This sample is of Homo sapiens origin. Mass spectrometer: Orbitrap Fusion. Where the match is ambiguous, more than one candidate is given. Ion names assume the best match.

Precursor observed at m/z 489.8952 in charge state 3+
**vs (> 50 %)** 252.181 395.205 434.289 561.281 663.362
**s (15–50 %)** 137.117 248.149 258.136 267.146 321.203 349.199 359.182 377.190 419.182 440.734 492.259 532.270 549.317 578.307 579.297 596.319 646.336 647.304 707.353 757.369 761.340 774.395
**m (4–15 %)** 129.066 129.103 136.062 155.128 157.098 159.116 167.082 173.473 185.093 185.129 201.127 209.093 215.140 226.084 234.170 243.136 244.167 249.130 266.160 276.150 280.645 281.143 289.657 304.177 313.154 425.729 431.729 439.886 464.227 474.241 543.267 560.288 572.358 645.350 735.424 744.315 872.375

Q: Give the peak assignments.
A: 395.205: b3, 434.289: y4-H3PO4, 663.362: y6-H3PO4, 252.181: y2, 561.281: b5-H2O, 377.190: b3-H2O, 549.317: y5-H3PO4, 321.203: y3-H3PO4, 137.117: y1-H2O, 579.297: b5, 419.182: y3, 761.340: y6, 647.304: y5, 248.149: b2-H2O, 492.259: b4, 532.270: y4, 707.353: b6, 281.143: b5-H2O^2, 234.170: y2-H2O, 872.375: y7-NH3, 155.128: y1, 185.093: int. PS, 167.082: int. PS-H2O, 744.315: y6-NH3, 266.160: b2, 474.241: b4-H2O, 157.098: int. PS-CO, 313.154: int. PSQ, 249.130: b2-NH3

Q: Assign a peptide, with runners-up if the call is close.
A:
  K(+8.01)EEPSQNDIS(+79.97)PK(+8.01), very high, 99%